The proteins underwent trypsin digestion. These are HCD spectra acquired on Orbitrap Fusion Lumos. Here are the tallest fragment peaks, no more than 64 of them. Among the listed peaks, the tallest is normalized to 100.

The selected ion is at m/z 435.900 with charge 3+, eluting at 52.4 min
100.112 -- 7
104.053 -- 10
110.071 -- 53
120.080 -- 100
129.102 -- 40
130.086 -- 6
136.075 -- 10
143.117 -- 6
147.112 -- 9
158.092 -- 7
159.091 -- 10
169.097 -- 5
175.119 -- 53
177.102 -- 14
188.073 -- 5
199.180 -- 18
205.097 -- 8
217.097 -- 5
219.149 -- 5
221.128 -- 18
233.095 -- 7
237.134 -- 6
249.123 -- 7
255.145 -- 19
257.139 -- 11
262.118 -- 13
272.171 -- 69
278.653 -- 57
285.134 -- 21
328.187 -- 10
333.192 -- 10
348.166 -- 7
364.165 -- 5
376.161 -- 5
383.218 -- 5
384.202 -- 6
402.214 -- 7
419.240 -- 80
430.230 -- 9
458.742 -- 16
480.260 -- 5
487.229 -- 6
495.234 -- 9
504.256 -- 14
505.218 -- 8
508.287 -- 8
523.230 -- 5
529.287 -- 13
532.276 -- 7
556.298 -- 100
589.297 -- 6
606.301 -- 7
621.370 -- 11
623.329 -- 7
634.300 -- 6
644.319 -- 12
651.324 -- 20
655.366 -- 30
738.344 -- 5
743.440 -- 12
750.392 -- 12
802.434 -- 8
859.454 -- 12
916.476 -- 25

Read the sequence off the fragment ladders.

The precursor appears at m/z 435.900 with charge 3+; its neutral mass is 1304.678 Da.

y series | from C-terminus | start H2O + H+ (19.018):
y1 175.119: +156.101 = R
y2 272.171: +97.052 = P
y3 419.240: +147.069 = F
y4 556.298: +137.058 = H
y5 655.366: +99.068 = V
y6 802.434: +147.068 = F
y7 859.454: +57.020 = G
y8 916.476: +57.022 = G
Difference between MH+ and the last y ion: 389.21 = a stretch of undetermined residues

Take a proton (1.007) as the start and read the b series from the N-terminus:
b? 504.256: +503.249 = a stretch of undetermined residues
b? 651.324: +147.068 = F
b? 750.392: +99.068 = V

Combined: (389.21 Da)GGFVHFPR. These steps give only the mass of each gap.

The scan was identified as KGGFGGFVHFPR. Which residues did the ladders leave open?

The gap of 389.21 is KGGF, calculated 389.206.
The peptide's calculated mass is 1304.678 Da.

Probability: 0.99
Peaks accounted for: y4 at 556.298, imm. F at 120.080, y3 at 419.240, y2 at 272.171, y4^2 at 278.653, imm. H at 110.071, y1 at 175.119, y5 at 655.366, y8 at 916.476, internal HF at 285.134, b7 at 651.324, y2-NH3 at 255.145, y8^2 at 458.742, b6 at 504.256, internal GF-CO at 177.102, internal GGF at 262.118, y7 at 859.454, b8 at 750.392, internal HF-CO at 257.139, y5^2 at 328.187, y7^2 at 430.230, y6 at 802.434, internal GF at 205.097, a7 at 623.329, y1-NH3 at 158.092, y3-NH3 at 402.214, y9^2 at 532.276, b6-NH3 at 487.229, b7-NH3 at 634.300, internal VH at 237.134, internal FVH at 384.202, y11^2 at 589.297, b2-NH3 at 169.097